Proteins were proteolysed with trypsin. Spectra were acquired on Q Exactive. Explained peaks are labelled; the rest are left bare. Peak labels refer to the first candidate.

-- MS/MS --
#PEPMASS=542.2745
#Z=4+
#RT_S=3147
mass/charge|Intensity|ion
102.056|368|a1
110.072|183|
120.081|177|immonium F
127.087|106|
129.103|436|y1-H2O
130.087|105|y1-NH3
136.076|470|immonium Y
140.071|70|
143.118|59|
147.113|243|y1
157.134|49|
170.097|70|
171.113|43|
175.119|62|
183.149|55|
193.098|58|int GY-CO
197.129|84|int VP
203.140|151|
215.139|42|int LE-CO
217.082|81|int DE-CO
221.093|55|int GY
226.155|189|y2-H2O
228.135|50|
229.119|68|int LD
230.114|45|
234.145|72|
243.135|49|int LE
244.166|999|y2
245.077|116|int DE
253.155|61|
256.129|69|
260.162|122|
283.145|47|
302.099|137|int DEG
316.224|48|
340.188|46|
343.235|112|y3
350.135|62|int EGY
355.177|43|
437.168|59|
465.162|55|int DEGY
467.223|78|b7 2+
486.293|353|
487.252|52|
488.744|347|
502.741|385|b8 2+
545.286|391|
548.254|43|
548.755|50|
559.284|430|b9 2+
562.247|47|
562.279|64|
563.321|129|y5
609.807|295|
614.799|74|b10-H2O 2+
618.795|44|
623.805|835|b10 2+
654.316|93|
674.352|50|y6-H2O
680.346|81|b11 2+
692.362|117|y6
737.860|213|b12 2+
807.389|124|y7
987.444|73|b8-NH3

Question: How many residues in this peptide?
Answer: Number of residues: 18.

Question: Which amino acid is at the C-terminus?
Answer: The residue is lysine (K).

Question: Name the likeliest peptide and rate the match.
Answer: ERRPC[Carbamidomethyl]FSALELDEGYVPK
P(correct): 99%

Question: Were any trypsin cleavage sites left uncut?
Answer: 1 found, after R2.